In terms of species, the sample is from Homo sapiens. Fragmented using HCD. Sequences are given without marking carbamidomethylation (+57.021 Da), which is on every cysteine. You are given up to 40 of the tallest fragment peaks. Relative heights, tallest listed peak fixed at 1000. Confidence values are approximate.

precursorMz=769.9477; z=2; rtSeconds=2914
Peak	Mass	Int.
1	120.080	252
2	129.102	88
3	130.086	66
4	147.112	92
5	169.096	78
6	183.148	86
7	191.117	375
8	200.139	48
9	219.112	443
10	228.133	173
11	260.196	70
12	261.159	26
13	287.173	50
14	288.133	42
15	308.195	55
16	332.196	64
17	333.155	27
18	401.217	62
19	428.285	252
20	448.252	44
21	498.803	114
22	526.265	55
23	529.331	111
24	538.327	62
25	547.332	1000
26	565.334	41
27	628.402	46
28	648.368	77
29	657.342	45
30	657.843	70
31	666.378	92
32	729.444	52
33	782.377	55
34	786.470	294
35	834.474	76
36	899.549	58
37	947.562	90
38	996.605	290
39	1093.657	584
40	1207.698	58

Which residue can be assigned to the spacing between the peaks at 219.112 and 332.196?
The difference is 113.084, which corresponds to leucine or isoleucine (L/I), residue mass 113.084.

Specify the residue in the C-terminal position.
Lysine, symbol K.

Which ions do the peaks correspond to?
y1 +K 147.112 | y2 +L 260.196 | y4 +PA 428.285 | y5 +T 529.331 | y6 +V 628.402 | y7 +T 729.444 | y8 +G 786.470 | y9 +I 899.549 | y10 +P 996.605 | y10++ 498.803 | y11 +P 1093.657 | y11++ 547.332 | y12 +N 1207.698 | b2 +AF 219.112 | b3 +I 332.196 | y1-H2O 129.102 | y1-NH3 130.086 | y11-H2O++ 538.327 | b5-NH3 526.265 | a2 191.117 | internal PA 169.096 | internal IN-CO 200.139 | internal IN 228.133 | internal FI 261.159 | internal PPI 308.195 | internal PPIGTV 565.334 | immonium F 120.080

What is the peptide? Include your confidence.
AFINPPIGTVTPALK
Confidence: confident

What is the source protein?
Polymerase delta-interacting protein 3 (POLDIP3, Q9BY77), residues 130 to 144.

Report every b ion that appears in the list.
b2 and b3.

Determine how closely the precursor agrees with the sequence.
The deviation from the calculated m/z of 769.9507 is -3.9 ppm.

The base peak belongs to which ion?
The signal at m/z 547.332 is annotated y11++: the last 11 residues (PPIGTVTPALK), charge 2+.